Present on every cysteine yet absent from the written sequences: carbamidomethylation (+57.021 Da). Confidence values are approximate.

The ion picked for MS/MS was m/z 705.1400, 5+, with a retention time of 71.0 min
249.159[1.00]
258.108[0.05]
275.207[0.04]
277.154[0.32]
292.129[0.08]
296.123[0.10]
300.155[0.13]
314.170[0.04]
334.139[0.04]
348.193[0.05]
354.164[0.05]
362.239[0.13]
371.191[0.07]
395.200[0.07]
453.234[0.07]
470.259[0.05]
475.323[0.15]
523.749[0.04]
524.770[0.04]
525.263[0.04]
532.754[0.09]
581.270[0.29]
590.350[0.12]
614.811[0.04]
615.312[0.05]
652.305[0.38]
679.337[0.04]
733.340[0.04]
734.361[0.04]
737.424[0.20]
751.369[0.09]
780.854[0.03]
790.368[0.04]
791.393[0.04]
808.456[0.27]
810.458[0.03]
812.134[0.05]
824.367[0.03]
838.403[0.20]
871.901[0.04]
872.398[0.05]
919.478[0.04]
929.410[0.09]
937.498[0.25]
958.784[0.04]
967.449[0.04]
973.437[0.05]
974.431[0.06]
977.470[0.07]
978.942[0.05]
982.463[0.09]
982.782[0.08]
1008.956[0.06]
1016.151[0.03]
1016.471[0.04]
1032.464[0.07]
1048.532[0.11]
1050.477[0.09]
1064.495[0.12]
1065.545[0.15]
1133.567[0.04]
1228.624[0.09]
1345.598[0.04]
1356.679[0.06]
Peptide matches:
* YLAEVACGDDRKQTIDNSQGAYQEAFDISKK via the M+1 peak | 85%
Elemental formula: C150H234N42O54S | Theoretical neutral mass: 3519.6576 Da | Matched intensity: 54% | Bond coverage: 13 of 30 | From protein: 14-3-3 protein theta (YWHAQ, P27348) | Location: 128-158 | Taxon: Homo sapiens | Neutral mass: 3520.664 Da (M+1 peak)
Annotation: a2 249.159, internal-QE 258.108, y2 275.207, b2 277.154, internal-YQ 292.129, internal-AEV 300.155, internal-LAE 314.170, internal-AFD 334.139, b3 348.193, y3 362.239, internal-AEVA 371.191, y4 475.323, y9-17^2 524.770, y5 590.350, y10^2 614.811, y10^2+i 615.312, y13-17^2 734.361, y6 737.424, y7 808.456, y8 937.498, y25^3 958.784, y26^3 982.463, y9-17 1048.532, y10 1228.624, y12 1356.679

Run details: Organism of origin: Homo sapiens. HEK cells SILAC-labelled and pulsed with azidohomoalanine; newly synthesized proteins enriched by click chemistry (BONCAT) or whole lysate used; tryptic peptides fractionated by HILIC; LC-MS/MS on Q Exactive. Recorded for this sample: material: cultured cells; fraction: HILIC fraction 13. Proteolysis was carried out with trypsin. Fragmentation used: HCD.